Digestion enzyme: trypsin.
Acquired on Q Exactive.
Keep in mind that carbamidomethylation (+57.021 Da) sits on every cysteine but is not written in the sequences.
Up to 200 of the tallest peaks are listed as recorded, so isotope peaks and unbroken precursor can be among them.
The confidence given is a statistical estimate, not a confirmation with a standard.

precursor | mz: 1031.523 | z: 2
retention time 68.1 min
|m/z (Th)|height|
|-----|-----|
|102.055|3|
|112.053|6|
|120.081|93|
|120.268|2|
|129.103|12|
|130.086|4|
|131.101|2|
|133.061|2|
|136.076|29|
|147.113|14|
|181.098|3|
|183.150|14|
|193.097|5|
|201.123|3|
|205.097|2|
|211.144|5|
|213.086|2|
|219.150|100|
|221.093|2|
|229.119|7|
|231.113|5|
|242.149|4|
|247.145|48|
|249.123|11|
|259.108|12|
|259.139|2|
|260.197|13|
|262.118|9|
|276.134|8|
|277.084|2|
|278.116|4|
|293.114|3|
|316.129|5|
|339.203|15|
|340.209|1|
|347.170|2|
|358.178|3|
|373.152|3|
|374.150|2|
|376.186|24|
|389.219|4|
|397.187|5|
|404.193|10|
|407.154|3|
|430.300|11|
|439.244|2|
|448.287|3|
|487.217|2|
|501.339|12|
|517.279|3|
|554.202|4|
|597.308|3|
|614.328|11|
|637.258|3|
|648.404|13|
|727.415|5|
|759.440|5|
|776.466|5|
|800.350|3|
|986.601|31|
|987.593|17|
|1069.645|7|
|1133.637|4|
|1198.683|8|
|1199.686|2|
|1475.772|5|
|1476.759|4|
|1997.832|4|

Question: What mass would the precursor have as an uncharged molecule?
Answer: Using (m/z − 1.00728) × 2, the mass is 2061.031 Da.

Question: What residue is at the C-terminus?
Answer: K, that is, lysine.

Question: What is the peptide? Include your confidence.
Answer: FVEFGGYEM[+15.9949]PIQFAGIIK, probability 0.99

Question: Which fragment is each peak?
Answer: imm E at 102.055, imm F at 120.081, y1-H2O at 129.103, y1-NH3 at 130.086, imm Y at 136.076, y1 at 147.113, int(PI-CO) at 183.150, int(GY-CO) at 193.097, int(VE-CO) at 201.123, int(FG) at 205.097, int(PI) at 211.144, a2 at 219.150, int(GY) at 221.093, int(VE) at 229.119, int(IQ) at 242.149, b2 at 247.145, y2 at 260.197, int(FGG) at 262.118, int(QF) at 276.134, int(EM[+15.9949]) at 277.084, int(GGY) at 278.116, int(YE) at 293.114, int(PIQ) at 339.203, int(PIQ) isotope at 340.209, int(QFA) at 347.170, b3-H2O at 358.178, b3 at 376.186, int(IQF) at 389.219, int(QFAG) at 404.193, int(GGYE) at 407.154, y4 at 430.300, y5 at 501.339, int(PIQFAG) at 614.328, y6 at 648.404, y7-NH3 at 759.440, y7 at 776.466, y9 at 986.601, y10-CH4SO at 1069.645, y10 at 1133.637, y11-CH4SO at 1198.683, y11-CH4SO isotope at 1199.686